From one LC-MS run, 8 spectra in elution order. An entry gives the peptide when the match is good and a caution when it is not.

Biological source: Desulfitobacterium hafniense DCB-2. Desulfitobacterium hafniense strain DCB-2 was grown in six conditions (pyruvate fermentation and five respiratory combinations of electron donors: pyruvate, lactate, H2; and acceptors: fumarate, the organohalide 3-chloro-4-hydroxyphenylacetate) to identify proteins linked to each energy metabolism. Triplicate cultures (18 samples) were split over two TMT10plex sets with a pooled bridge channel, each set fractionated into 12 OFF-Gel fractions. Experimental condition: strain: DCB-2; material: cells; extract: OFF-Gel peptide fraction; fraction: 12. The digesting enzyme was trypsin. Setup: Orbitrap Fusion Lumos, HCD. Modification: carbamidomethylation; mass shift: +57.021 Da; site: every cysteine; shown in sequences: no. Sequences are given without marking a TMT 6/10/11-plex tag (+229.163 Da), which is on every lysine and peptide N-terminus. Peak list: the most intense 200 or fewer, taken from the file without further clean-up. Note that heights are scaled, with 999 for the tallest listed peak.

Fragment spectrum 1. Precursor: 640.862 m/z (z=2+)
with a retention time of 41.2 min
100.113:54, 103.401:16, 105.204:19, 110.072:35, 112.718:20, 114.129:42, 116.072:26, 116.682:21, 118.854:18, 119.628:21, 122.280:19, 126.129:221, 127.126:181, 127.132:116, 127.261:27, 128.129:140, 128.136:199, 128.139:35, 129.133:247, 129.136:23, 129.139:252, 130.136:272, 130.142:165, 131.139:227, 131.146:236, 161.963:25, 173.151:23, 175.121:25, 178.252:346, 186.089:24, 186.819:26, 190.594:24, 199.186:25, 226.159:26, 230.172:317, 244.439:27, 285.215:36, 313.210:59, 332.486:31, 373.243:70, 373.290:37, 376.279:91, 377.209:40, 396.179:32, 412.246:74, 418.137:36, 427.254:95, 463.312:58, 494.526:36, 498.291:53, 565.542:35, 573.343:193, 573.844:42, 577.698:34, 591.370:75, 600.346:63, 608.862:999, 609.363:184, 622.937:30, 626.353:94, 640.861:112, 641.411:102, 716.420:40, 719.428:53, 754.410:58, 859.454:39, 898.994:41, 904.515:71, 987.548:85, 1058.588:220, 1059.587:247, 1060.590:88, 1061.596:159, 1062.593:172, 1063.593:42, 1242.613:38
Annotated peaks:
y(1) 376.279
y(2) 463.312
y(3) 591.370
y(4) 719.428
y(6) 904.515
b(1) 377.209
b(2)-64 427.254
b(3)-64 498.291
b(4)-64 626.353
b(5)-64 754.410
precursor-64(2+) 608.862
precursor(2+) 640.861
tag ion 230.172
tag reporter 126.129
tag reporter 127.126
tag reporter 127.132
tag reporter 128.129
tag reporter 128.136
tag reporter 128.139
tag reporter 129.133
tag reporter 129.136
tag reporter 129.139
tag reporter 130.136
tag reporter 130.142
tag reporter 131.139
tag reporter 131.146
precursor-64(2+)+i 609.363
Shortlist: {"M[+15.9949]NAQQSK": "high, 85%", "something unlisted": "very low, 15%"}

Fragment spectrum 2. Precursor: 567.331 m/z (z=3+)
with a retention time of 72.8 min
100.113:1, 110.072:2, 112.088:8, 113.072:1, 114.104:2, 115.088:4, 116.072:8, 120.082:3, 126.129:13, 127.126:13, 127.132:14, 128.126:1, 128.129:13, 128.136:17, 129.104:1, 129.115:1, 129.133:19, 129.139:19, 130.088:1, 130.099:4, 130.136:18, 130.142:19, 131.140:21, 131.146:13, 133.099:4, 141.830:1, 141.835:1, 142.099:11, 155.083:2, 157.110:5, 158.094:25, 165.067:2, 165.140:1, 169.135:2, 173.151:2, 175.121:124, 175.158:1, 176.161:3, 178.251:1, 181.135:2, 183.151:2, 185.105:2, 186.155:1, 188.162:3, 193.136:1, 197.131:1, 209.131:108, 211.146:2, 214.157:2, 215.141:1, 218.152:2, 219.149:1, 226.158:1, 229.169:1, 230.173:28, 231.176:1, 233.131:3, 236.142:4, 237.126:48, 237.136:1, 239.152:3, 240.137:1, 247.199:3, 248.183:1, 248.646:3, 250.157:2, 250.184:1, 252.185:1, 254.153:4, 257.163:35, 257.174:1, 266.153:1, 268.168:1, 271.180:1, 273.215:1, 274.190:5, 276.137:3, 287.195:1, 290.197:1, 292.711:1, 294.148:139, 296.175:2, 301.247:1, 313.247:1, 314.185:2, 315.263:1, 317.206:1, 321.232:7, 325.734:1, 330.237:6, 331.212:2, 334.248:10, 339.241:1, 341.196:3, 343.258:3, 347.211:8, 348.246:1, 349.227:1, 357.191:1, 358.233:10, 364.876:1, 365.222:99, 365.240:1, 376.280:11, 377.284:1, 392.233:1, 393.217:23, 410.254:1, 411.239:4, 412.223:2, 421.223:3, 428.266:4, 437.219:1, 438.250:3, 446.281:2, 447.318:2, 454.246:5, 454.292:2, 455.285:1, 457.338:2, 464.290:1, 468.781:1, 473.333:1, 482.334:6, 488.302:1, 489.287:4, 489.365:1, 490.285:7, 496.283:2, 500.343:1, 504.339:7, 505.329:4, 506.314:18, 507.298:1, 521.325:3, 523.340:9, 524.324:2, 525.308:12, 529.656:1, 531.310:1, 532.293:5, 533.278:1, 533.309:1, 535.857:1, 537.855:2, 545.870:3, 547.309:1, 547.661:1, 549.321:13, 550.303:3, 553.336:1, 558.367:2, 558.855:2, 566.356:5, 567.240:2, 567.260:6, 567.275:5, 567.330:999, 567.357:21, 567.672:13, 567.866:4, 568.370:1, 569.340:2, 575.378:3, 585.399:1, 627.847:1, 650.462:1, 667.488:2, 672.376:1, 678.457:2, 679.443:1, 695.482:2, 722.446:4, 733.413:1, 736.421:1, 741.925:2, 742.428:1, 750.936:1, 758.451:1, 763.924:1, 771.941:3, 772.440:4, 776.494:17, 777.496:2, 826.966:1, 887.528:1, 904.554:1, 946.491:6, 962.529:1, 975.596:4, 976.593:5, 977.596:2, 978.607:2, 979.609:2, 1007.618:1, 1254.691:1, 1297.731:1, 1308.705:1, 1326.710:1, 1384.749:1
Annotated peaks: no assignments
Shortlist: no confident match

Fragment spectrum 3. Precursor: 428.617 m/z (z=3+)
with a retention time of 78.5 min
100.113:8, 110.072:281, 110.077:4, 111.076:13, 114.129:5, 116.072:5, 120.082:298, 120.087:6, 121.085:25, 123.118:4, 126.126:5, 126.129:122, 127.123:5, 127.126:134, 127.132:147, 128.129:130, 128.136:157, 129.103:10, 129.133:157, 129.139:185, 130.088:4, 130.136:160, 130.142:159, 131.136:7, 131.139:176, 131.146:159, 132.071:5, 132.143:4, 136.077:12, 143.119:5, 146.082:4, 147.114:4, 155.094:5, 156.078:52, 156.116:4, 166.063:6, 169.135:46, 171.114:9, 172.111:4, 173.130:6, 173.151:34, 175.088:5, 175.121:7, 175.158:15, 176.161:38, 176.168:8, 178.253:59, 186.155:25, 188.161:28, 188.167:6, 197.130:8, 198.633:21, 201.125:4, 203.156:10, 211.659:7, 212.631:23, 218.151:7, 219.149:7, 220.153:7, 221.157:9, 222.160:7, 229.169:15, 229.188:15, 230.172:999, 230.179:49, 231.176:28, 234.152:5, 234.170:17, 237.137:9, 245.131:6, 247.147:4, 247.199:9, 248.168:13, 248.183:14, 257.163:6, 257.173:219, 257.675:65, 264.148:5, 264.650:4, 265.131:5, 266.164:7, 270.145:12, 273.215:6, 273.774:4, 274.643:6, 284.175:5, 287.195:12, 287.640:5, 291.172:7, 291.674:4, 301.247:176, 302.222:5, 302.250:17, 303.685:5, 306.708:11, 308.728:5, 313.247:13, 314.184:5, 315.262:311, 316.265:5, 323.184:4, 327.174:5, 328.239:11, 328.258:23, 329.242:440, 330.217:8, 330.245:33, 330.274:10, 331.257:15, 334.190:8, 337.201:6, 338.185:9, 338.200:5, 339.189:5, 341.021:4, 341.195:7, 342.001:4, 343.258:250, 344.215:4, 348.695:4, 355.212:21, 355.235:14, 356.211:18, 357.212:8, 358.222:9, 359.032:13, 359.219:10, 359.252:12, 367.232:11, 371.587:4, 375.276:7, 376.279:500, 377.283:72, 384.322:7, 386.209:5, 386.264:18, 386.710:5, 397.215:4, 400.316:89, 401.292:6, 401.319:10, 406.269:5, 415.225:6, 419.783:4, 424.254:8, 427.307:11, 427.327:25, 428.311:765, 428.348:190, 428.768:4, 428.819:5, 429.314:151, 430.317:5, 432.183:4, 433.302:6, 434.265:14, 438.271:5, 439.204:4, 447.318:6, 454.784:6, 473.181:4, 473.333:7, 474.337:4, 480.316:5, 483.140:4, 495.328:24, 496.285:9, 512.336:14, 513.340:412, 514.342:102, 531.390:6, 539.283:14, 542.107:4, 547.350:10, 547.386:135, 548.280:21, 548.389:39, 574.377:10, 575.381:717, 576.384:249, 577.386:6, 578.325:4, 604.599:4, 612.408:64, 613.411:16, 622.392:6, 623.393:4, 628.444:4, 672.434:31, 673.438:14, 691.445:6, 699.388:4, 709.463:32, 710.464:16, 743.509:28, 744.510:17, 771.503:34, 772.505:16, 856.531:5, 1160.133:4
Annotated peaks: no assignments
Shortlist: unidentified

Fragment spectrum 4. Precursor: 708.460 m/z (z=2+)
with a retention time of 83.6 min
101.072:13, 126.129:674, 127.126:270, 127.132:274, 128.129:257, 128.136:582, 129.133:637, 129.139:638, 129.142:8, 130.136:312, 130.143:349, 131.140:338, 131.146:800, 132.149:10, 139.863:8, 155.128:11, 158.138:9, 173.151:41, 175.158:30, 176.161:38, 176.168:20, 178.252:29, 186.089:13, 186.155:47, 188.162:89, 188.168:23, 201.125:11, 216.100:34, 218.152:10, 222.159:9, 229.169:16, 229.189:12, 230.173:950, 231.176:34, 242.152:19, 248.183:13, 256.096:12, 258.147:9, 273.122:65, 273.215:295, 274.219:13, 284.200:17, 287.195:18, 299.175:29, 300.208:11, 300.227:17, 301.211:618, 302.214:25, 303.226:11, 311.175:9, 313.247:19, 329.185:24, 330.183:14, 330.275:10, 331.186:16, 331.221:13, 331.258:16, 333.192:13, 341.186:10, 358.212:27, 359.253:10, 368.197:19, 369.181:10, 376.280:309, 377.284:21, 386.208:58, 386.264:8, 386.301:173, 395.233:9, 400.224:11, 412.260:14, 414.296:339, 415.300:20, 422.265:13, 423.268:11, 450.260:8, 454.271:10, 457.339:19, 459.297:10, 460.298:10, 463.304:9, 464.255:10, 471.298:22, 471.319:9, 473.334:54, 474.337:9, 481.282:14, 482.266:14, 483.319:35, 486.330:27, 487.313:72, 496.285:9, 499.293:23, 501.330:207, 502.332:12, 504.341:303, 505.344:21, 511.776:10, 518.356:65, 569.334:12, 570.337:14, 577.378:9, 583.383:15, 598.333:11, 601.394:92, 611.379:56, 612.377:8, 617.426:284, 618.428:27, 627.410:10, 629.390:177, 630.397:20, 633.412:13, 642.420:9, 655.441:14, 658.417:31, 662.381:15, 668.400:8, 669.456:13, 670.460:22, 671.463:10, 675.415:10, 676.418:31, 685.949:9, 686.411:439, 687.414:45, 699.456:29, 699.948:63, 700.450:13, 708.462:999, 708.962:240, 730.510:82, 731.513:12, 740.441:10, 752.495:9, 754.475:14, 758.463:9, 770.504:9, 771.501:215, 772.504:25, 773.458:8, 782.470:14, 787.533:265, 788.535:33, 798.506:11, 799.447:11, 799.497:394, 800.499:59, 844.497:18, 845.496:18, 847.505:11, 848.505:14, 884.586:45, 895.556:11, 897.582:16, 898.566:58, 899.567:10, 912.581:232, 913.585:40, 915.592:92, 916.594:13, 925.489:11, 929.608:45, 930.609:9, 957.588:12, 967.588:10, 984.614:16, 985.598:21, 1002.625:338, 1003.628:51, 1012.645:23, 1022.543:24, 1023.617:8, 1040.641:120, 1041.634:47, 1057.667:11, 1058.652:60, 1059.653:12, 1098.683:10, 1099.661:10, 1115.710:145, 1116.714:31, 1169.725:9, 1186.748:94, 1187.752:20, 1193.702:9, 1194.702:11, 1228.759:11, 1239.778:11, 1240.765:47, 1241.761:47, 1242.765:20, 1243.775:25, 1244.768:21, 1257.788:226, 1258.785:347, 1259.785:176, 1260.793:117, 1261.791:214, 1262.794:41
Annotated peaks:
y(1) 376.280
y(2) 504.341
y(3) 617.426
y(4) 730.510
y(5) 787.533
y(6) 915.592
y(7) 1002.625
y(8) 1115.710
b(1) 301.211
b(2) 414.296
b(3) 501.330
b(4) 629.390
b(5) 686.411
b(6) 799.497
b(7) 912.581
b(8) 1040.641
y(1)-17 359.253
y(2)-18 486.330
y(2)-17 487.313
y(5)-17 770.504
y(6)-17 898.566
y(7)-18 984.614
y(7)-17 985.598
y(8)-17 1098.683
b(3)-18 483.319
b(4)-18 611.379
b(5)-18 668.400
b(6)-17 782.470
b(7)-17 895.556
b(8)-17 1023.617
a(1) 273.215
a(2) 386.301
a(3) 473.334
a(4) 601.394
a(5) 658.417
a(6) 771.501
a(7) 884.586
a(8) 1012.645
precursor-18(2+) 699.456
precursor-17(2+) 699.948
precursor(2+) 708.462
internal QG 186.089
internal IS 201.125
internal SQ 216.100
internal LQ 242.152
internal SQG 273.122
internal GLL 284.200
internal QGL 299.175
internal ISQ-18 311.175
internal ISQ 329.185
internal ISQG 386.208
internal QGLL 412.260
immonium Q 101.072
tag ion 230.173
tag reporter 126.129
tag reporter 127.126
tag reporter 127.132
tag reporter 128.129
tag reporter 128.136
tag reporter 129.133
tag reporter 129.139
tag reporter 129.142
tag reporter 130.136
tag reporter 130.143
tag reporter 131.140
tag reporter 131.146
tag reporter+i 132.149
tag ion+i 231.176
a(1)+i 274.219
b(1)+i 302.214
y(1)+i 377.284
b(2)+i 415.300
a(3)+i 474.337
b(3)+i 502.332
y(2)+i 505.344
b(4)-18+i 612.377
y(3)+i 618.428
b(4)+i 630.397
b(5)+i 687.414
precursor-17(2+)+i 700.450
precursor(2+)+i 708.962
y(4)+i 731.513
a(6)+i 772.504
y(5)+i 788.535
b(6)+i 800.499
y(6)-17+i 899.567
b(7)+i 913.585
y(6)+i 916.594
y(7)+i 1003.628
y(8)+i 1116.714
Shortlist: {"AISQGLLQK": "high, 90%"}

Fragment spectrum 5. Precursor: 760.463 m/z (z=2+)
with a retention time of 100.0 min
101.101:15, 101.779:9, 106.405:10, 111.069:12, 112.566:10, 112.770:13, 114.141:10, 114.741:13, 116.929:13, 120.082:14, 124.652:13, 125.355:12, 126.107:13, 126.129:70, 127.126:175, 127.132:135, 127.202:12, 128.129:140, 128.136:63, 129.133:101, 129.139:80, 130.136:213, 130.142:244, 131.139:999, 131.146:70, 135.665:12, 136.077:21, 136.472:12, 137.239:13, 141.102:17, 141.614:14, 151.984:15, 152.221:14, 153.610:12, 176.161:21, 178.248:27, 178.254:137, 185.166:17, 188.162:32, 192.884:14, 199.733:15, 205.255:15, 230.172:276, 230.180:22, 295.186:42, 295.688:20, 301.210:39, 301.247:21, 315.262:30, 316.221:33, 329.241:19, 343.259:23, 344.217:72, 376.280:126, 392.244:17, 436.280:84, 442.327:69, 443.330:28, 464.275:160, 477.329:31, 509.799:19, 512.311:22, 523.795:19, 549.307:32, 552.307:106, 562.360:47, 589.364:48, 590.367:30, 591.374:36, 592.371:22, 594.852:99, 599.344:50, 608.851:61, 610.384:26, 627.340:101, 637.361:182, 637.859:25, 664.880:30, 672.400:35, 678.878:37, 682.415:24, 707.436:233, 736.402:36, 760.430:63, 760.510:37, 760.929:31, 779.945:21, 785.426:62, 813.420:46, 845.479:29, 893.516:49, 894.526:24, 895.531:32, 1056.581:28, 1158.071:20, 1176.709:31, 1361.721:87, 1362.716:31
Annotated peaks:
y(1) 376.280
y(2) 562.360
y(5) 895.531
y(8) 1176.709
b(1) 344.217
b(3) 512.311
b(5) 682.415
b(6) 845.479
a(1) 316.221
immonium Y 136.077
tag ion 230.172
tag reporter 126.129
tag reporter 127.126
tag reporter 127.132
tag reporter 128.129
tag reporter 128.136
tag reporter 129.133
tag reporter 129.139
tag reporter 130.136
tag reporter 130.142
tag reporter 131.139
tag reporter 131.146
Shortlist: {"NPALGYIWK": "high, 90%"}

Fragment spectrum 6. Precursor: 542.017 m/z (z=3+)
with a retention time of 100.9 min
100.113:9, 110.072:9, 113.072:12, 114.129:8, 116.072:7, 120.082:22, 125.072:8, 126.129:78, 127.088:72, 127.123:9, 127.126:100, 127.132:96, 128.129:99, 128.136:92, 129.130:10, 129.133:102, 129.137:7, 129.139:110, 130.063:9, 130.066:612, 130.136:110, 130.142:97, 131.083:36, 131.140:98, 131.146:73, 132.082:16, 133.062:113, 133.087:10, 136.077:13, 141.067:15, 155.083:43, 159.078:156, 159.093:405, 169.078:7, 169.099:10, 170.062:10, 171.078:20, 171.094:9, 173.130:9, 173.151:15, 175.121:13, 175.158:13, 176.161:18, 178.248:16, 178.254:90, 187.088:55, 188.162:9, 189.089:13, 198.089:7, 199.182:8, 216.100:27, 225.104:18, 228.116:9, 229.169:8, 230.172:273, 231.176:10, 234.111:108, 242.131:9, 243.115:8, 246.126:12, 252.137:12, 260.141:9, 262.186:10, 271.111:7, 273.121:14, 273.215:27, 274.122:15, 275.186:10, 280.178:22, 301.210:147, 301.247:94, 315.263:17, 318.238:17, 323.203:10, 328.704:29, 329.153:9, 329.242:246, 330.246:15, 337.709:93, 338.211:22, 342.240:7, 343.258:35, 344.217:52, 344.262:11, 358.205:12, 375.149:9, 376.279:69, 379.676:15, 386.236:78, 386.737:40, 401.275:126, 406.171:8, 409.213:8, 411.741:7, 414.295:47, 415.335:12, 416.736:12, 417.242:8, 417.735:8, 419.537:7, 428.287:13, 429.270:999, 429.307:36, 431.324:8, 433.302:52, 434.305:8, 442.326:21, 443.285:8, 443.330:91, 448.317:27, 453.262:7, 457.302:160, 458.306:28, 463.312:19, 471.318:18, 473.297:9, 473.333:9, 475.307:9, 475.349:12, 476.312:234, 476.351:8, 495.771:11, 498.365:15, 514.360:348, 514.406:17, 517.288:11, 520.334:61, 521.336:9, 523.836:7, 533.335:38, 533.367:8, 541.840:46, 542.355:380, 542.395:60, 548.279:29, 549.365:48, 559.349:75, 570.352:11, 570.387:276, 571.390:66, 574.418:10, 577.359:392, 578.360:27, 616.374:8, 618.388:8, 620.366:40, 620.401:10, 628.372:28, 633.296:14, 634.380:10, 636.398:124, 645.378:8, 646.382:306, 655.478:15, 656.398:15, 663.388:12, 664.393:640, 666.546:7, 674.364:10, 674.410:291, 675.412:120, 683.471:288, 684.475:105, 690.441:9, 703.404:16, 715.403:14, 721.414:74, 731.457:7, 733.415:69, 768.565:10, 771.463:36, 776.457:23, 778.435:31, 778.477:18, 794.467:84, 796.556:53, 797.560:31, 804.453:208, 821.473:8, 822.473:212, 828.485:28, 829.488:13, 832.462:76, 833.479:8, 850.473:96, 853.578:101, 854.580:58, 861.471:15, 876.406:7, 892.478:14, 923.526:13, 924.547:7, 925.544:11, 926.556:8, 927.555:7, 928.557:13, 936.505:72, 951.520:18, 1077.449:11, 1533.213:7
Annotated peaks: no assignments
Shortlist: unknown

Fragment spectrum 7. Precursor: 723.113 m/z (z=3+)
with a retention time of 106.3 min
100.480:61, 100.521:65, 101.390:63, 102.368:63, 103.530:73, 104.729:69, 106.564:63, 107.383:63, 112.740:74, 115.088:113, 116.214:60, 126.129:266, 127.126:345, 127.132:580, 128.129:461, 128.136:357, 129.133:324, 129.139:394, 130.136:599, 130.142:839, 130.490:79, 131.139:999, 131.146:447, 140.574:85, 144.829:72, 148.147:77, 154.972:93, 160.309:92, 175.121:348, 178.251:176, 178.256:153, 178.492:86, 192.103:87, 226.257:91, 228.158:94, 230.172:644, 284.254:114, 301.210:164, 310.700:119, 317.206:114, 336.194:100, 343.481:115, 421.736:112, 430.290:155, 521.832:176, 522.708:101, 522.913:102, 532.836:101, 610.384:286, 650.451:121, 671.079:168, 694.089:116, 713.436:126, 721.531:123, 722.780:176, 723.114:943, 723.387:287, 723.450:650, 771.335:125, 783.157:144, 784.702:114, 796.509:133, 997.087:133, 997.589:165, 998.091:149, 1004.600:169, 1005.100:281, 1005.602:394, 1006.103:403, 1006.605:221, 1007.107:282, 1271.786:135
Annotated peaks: no assignments
Shortlist: none found

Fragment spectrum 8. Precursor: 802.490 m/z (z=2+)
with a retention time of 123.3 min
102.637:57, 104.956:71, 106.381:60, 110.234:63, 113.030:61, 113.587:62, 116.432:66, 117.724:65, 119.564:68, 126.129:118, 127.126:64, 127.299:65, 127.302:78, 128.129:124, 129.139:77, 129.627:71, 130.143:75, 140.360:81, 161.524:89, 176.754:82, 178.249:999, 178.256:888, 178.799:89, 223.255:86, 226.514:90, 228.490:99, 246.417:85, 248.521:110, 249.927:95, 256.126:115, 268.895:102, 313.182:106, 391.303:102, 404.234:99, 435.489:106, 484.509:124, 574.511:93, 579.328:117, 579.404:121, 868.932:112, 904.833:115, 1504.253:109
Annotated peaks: no assignments
Shortlist: unidentified